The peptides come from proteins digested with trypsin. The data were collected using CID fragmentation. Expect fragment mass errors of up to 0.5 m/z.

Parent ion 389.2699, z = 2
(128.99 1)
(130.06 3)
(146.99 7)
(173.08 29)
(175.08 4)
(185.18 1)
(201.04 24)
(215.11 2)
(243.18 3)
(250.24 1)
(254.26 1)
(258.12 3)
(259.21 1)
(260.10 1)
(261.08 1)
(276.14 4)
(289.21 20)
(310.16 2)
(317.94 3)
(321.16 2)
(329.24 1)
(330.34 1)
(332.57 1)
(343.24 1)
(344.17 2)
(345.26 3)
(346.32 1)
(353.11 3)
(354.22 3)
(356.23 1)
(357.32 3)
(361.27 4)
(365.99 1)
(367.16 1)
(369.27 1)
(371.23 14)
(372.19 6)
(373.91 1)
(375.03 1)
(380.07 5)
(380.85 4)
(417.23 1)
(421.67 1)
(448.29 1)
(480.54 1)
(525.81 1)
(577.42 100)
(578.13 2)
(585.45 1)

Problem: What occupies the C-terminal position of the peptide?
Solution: Lysine, i.e. K.

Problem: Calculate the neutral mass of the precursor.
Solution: That works out to 776.525 Da: (m/z − 1.00728) × 2.

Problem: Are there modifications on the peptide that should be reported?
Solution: Yes. Modification entry: a heavy SILAC label on K7.

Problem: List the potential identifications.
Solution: SLPLLVK(+8.01) [95%]

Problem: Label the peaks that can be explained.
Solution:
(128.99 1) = ?
(130.06 3) = ?
(146.99 7) = ?
(173.08 29) = a2
(175.08 4) = ?
(185.18 1) = ?
(201.04 24) = b2
(215.11 2) = ?
(243.18 3) = ?
(250.24 1) = ?
(254.26 1) = ?
(258.12 3) = ?
(259.21 1) = ?
(260.10 1) = ?
(261.08 1) = ?
(276.14 4) = ?
(289.21 20) = y5²⁺
(310.16 2) = ?
(317.94 3) = ?
(321.16 2) = ?
(329.24 1) = ?
(330.34 1) = ?
(332.57 1) = ?
(343.24 1) = ?
(344.17 2) = ?
(345.26 3) = ?
(346.32 1) = ?
(353.11 3) = ?
(354.22 3) = ?
(356.23 1) = ?
(357.32 3) = ?
(361.27 4) = ?
(365.99 1) = ?
(367.16 1) = ?
(369.27 1) = ?
(371.23 14) = ?
(372.19 6) = ?
(373.91 1) = ?
(375.03 1) = ?
(380.07 5) = ?
(380.85 4) = ?
(417.23 1) = ?
(421.67 1) = ?
(448.29 1) = ?
(480.54 1) = ?
(525.81 1) = ?
(577.42 100) = y5
(578.13 2) = ?
(585.45 1) = ?

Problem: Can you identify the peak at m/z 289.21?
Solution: The peak at m/z 289.21 is assigned to y5²⁺, which represents the last 5 residues (PLLVK), charge 2+.

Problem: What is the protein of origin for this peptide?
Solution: Delta-aminolevulinic acid dehydratase (hemB, P0C1R9), residues 143 to 149 (shared; other genes: 3).